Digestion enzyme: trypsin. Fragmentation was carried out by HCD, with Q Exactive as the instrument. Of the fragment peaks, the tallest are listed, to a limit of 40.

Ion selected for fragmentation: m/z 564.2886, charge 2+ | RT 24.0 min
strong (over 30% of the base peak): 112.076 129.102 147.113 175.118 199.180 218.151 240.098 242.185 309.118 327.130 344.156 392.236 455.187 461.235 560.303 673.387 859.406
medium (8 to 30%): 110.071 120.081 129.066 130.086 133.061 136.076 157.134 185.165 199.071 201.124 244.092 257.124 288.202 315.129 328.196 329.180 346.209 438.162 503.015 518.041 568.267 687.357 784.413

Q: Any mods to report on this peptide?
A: Yes, it bears cyclisation to pyroglutamate on the N-terminus.

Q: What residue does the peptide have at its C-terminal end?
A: Lysine, K.

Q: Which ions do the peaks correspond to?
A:
ion	m/z
y1	147.11
y2	218.15
y3	346.21
y4	461.24
y5	560.30
y6	673.39
b2	199.07
b3	327.13
b4	455.19
b5	568.27
y1-H2O	129.10
y1-NH3	130.09
y2-NH3	201.12
y3-H2O	328.20
y3-NH3	329.18
y7-NH3	784.41
b3-H2O	309.12
b4-NH3	438.16
internal-DQ	244.09
internal-QQ	257.12
internal-DQA	315.13
internal-SQQ	344.16

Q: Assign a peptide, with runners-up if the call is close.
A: (pyro)-QSQQLVDQAK
Confidence: 99%